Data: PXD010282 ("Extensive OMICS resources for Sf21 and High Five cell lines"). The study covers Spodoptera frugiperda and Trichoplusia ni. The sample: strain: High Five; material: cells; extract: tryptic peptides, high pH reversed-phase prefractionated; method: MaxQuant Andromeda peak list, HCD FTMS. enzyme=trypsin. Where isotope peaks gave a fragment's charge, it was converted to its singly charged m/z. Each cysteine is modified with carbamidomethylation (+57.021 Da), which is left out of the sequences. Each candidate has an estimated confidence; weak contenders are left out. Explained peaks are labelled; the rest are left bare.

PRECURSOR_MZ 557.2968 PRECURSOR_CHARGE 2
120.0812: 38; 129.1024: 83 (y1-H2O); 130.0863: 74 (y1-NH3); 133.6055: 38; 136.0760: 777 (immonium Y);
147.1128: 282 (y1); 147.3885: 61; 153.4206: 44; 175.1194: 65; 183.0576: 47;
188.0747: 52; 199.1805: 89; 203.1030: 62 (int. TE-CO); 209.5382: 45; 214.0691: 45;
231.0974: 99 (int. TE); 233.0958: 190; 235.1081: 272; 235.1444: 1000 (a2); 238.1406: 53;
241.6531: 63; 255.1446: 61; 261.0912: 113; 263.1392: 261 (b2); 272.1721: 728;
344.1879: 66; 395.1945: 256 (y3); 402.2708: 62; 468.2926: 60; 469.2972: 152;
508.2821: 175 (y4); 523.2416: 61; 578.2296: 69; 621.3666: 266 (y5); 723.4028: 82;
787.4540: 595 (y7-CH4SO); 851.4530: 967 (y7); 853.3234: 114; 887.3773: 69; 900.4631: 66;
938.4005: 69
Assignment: YVTEIITM[Oxidation]K [0.99]
Modifications: oxidation on M8
Formula: C50H84N10O16S
Explained intensity: 63%
Cleavages seen: 5 of 8
Protein match: Uncharacterized protein LOC113494126 isoform X1 (LOC113494126, A0A7E5VIJ3)
Protein positions: 2264-2272
Organism: Trichoplusia ni
Order taken from the database: Y1-V2, T3-E4, T7-M8